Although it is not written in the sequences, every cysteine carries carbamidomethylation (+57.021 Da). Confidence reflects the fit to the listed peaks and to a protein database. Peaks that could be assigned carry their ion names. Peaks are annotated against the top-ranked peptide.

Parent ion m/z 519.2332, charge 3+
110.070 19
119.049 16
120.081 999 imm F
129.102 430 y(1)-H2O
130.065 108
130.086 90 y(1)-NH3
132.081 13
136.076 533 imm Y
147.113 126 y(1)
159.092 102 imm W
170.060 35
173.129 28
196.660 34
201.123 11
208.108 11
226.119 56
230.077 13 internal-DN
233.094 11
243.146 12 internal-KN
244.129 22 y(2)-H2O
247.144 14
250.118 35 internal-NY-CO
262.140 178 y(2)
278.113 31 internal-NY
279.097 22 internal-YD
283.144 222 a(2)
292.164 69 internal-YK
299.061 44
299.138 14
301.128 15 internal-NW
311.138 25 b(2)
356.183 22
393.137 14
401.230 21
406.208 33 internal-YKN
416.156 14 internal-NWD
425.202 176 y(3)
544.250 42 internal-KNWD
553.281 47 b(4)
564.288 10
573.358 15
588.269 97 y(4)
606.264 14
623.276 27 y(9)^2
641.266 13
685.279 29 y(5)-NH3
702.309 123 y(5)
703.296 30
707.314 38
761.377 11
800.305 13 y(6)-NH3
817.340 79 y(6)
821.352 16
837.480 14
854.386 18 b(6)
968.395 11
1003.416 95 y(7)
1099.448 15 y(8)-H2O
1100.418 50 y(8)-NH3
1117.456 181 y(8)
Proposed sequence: FYKNWDNYYDK (0.99)
Modified residues: none
Molecular formula: C75H94N16O21
Share of listed intensity explained: 86%
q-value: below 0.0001
Measured neutral mass: 1554.678 Da

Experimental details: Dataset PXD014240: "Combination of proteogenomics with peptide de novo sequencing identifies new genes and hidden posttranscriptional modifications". The sample analysed here came from Sordaria macrospora. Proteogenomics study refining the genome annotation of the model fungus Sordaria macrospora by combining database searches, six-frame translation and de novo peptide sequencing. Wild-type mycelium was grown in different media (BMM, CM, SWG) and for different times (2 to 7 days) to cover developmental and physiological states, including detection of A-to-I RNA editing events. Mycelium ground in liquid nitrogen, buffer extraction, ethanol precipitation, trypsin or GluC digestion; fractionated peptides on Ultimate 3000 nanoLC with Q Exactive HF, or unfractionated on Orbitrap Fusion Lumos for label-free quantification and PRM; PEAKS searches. Experimental condition: strain: R19027 (wild type); genotype: wild type; genome: PRJNA391581; material: mycelium; time: 7 days; medium: BMM liquid medium; method: trypsin digestion, pH 8. Digested with trypsin.